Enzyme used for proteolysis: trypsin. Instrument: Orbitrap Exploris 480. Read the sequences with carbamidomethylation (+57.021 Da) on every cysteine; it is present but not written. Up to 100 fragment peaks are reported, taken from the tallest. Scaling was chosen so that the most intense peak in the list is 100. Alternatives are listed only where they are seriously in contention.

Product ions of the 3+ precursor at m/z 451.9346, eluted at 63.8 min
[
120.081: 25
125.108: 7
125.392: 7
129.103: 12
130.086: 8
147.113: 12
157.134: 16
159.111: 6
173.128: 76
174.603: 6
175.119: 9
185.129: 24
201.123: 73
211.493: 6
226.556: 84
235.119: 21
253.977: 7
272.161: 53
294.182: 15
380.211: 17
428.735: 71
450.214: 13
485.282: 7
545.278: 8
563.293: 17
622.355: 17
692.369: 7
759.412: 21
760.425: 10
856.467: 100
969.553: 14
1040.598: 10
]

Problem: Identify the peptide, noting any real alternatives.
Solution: LSLALPHQSIFK
Certainty: 99%
Other candidates: nothing close

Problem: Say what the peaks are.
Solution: 147.113 [y_1], 294.182 [y_2], 622.355 [y_5], 759.412 [y_6], 380.211 [y_6^2], 856.467 [y_7], 428.735 [y_7^2], 969.553 [y_8], 485.282 [y_8^2], 1040.598 [y_9], 201.123 [b_2], 129.103 [y_1-H2O], 130.086 [y_1-NH3], 173.128 [a_2], 157.134 [internal-LA-CO], 185.129 [internal-LA], 235.119 [internal-PH], 272.161 [internal-SLA], 563.293 [internal-PHQSI], 120.081 [imm F]

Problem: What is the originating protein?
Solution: ATP synthase subunit delta, mitochondrial (FOMPIDRAFT_1021792, S8EMG6, Fomitopsis schrenkii), residues 34 to 45.